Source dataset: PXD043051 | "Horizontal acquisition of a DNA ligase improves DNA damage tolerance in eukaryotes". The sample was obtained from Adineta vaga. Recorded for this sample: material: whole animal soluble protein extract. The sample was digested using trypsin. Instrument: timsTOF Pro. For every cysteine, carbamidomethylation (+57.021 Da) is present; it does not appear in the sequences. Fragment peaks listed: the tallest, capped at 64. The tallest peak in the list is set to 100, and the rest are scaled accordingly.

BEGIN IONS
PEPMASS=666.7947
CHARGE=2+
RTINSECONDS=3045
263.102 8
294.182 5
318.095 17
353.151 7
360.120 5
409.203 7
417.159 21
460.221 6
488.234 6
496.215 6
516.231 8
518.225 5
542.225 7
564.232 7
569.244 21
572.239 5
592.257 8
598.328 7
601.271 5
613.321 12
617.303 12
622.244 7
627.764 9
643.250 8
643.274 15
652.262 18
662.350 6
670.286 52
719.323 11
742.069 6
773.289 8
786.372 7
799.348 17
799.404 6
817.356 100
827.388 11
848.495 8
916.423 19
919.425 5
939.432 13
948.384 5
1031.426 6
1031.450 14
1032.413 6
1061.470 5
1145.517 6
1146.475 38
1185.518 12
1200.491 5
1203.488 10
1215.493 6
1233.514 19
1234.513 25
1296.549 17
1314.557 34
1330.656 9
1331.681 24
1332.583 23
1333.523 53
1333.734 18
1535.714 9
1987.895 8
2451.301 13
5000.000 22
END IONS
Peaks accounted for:
y2: 294.182
y3: 409.203
y4: 569.244
y5: 670.286
y6: 817.356
y7: 916.423
y8: 1031.450
y9: 1146.475
y10: 1233.514
b4: 417.159
b5: 516.231
y6-H2O: 799.348
y10-H2O: 1215.493
a5: 488.234
p: 1332.583
int. SDD: 318.095
y10 iso1: 1234.513
Top candidate: VSDDVFTCDFK (confident)
Error: +3.4 ppm; Intensity explained: 44%; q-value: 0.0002; Observed mass: 1331.575 Da; Stretches of unproven order: F10-K11